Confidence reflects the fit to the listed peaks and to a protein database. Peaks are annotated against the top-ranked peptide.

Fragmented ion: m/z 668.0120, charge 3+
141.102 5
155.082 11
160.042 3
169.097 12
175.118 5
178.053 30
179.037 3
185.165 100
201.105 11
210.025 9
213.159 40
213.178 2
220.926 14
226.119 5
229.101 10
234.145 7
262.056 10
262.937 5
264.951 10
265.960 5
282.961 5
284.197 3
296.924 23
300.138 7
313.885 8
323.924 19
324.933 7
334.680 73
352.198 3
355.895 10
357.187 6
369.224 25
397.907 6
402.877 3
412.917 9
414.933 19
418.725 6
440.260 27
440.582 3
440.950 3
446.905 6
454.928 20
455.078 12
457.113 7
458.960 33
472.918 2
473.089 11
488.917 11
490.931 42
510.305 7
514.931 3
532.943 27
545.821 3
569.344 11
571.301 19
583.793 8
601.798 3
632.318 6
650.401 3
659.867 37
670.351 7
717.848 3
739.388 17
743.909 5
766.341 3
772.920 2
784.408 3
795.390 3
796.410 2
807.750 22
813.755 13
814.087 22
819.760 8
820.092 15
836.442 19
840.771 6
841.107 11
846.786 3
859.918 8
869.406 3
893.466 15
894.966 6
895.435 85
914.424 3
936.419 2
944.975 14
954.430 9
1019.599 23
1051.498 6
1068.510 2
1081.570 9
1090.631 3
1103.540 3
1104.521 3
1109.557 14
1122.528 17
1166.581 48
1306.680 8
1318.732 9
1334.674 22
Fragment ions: int PA-CO at 141.102, int PG at 155.082, int PA at 169.097, y1 at 175.118, a2 at 185.165, int PM-CO at 201.105, b2 at 213.159, int GPA at 226.119, int PM at 229.101, b3 at 284.197, int APM at 300.138, y6++ at 334.680, y3-NH3 at 352.198, int AER at 357.187, y3 at 369.224, y8++ at 418.725, y4 at 440.260, b5 at 569.344, y5 at 571.301, b12++ at 583.793, b13++ at 632.318, y7 at 739.388, y16++ at 795.390, y8 at 836.442, y17++ at 859.918, y9 at 893.466, y18++ at 895.435, y19++ at 944.975, b11 at 1109.557, b12 at 1166.581, a14 at 1306.680, b14 at 1334.674
Assignment: IVAERPGTN[Ammonia-loss]STGPAPMAPPR (likely)

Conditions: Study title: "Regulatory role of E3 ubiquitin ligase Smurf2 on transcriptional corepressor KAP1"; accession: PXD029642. The material is from Homo sapiens. Sample conditions: strain: HEK293T; material: cells; genotype: FLAG-KAP1 overexpression. Digested with trypsin. The instrument was Q Exactive, and the fragmentation method was HCD.